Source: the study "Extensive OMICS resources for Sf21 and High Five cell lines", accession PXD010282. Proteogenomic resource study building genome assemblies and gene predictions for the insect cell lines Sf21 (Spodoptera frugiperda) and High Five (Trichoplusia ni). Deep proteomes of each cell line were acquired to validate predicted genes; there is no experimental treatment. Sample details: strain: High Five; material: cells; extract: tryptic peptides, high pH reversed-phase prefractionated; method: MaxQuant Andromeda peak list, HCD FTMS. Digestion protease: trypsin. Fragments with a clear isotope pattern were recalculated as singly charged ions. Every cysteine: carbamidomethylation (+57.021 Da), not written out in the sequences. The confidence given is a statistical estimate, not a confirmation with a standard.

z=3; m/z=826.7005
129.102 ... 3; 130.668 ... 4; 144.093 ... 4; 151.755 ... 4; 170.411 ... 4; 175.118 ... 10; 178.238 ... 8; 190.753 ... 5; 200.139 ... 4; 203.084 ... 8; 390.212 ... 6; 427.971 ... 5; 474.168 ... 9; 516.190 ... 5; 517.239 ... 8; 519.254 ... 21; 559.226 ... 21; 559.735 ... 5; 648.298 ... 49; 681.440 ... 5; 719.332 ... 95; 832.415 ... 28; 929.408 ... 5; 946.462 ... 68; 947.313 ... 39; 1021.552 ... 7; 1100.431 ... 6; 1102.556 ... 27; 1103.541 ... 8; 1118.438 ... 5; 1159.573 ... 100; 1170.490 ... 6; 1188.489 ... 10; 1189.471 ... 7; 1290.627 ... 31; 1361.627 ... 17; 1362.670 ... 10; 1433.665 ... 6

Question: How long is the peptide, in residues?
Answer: The peptide is 24 residues long.

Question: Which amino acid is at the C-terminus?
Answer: Arginine, symbol R.

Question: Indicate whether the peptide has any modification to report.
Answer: No, there is none to report.

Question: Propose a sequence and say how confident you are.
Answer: MAGDDDINDVAAMGGVNLAEESQR
Conf.: 99%
Other possibilities: n/a

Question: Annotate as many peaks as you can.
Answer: 175.118 (y1); 203.084 (b2); 390.212 (y3); 519.254 (y4); 648.298 (y5); 719.332 (y6); 832.415 (y7); 946.462 (y8); 1100.431 (b11-NH3); 1102.556 (y10); 1159.573 (y11); 1170.490 (b12-H2O); 1188.489 (b12); 1290.627 (y12); 1361.627 (y13)

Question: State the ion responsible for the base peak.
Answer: The m/z 1159.573 peak is y11, meaning the last 11 residues (GGVNLAEESQR), charge 1+.

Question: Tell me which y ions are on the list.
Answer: y1, y3, y4, y5, y6, y7, y8, y10, y11, y12 and y13.